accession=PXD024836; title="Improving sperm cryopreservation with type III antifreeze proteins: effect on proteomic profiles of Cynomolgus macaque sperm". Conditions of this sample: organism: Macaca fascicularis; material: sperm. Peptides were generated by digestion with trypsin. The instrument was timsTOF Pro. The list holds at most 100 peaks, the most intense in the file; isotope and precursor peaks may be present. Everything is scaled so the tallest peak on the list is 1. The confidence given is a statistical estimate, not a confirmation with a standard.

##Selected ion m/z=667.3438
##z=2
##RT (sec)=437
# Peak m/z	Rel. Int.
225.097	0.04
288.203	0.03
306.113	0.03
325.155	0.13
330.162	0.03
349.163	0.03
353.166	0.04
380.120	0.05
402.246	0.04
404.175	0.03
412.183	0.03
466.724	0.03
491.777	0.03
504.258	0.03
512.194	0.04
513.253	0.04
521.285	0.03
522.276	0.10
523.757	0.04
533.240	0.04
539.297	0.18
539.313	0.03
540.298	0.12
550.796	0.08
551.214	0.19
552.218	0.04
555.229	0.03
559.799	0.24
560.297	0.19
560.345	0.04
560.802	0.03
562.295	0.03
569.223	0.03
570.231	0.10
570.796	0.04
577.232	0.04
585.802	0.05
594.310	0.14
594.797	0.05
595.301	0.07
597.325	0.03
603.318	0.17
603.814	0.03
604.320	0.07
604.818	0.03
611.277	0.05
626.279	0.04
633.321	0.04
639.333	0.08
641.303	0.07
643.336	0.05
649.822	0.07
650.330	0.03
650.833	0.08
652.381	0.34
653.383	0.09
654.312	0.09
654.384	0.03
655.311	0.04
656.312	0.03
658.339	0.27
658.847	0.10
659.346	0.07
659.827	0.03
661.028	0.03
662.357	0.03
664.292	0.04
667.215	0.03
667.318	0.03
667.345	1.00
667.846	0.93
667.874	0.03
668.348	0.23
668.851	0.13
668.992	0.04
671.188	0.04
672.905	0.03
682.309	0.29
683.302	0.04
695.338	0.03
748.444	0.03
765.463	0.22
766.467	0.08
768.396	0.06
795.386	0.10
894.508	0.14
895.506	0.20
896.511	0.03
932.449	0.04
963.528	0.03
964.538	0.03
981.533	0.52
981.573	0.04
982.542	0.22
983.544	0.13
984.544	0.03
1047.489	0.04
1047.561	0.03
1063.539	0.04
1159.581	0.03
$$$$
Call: GASHSELIHNLR
Match confidence: very strong, 99%
Other contenders: none close
Molecular formula: C56H92N20O18; Theoretical neutral mass: 1332.6898 Da; Bonds covered: 10 of 11; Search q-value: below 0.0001; Neutral mass: 1332.673 Da; Peptide ends: one end was not made by the enzyme
Assigned peaks:
* 288.203 = y2
* 402.246 = y3
* 539.297 = y4
* 652.381 = y5
* 765.463 = y6
* 894.508 = y7
* 981.533 = y8
* 559.799 = y9(2+)
* 603.318 = y10(2+)
* 569.223 = b6
* 682.309 = b7
* 795.386 = b8
* 932.449 = b9
* 466.724 = b9(2+)
* 523.757 = b10(2+)
* 1159.581 = b11
* 521.285 = y4-H2O
* 522.276 = y4-NH3
* 748.444 = y6-NH3
* 963.528 = y8-H2O
* 550.796 = y9-H2O(2+)
* 594.310 = y10-H2O(2+)
* 594.797 = y10-NH3(2+)
* 551.214 = b6-H2O
* 664.292 = b7-H2O
* 654.312 = a7
* 658.339 = precursor-H2O(2+)
* 667.345 = precursor(2+)
* 225.097 = SH internal
* 330.162 = SEL internal
* 540.298 = y4 iso1
* 552.218 = b6-H2O iso1
* 560.297 = y9(2+) iso1
* 560.802 = y9(2+) iso2
* 595.301 = y10-NH3(2+) iso1
* 603.814 = y10(2+) iso1
* 653.383 = y5 iso1
* 654.384 = y5 iso2
* 655.311 = a7 iso1
* 656.312 = a7 iso2
* 667.846 = precursor(2+) iso1
* 668.348 = precursor(2+) iso2
* 668.851 = precursor(2+) iso3
* 766.467 = y6 iso1
* 964.538 = y8-H2O iso1
* 982.542 = y8 iso1
* 983.544 = y8 iso2
* 984.544 = y8 iso3